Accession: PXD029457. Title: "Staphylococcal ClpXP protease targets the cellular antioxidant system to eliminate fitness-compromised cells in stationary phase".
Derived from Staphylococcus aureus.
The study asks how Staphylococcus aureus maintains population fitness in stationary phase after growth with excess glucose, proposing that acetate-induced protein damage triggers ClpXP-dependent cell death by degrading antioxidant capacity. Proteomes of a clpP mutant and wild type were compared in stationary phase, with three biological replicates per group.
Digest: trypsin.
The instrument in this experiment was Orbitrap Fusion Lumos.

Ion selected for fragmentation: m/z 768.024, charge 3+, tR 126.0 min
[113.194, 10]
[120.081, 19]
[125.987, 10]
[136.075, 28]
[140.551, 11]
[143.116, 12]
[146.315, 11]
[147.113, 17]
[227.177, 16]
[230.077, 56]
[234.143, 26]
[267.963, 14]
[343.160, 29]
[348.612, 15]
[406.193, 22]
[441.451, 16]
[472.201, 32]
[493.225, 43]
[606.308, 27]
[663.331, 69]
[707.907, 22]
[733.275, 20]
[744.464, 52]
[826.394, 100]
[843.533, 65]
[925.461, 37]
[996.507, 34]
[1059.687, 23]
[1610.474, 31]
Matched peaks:
  147.113 y_1+ +K
  234.143 y_2+ +S
  406.193 y_4+ +GD
  493.225 y_5+ +S
  606.308 y_6+ +I
  663.331 y_7+ +G
  826.394 y_8+ +Y
  925.461 y_9+ +V
  996.507 y_10+ +A
  230.077 b_2+ +DN
  343.160 b_3+ +L
  472.201 b_4+ +E
  120.081 imm. F
  136.075 imm. Y
Peptide: DNLEMFNDLDVAVYGISGDSK 99%
PTMs: none | Calculated monoisotopic mass: 2301.0471 Da | Share of listed intensity explained: 62% | Bonds covered: 12 of 20 | Measured neutral mass: 2301.050 Da | Residues whose order the peaks leave open: D1-N2, M5-V11, G18-D19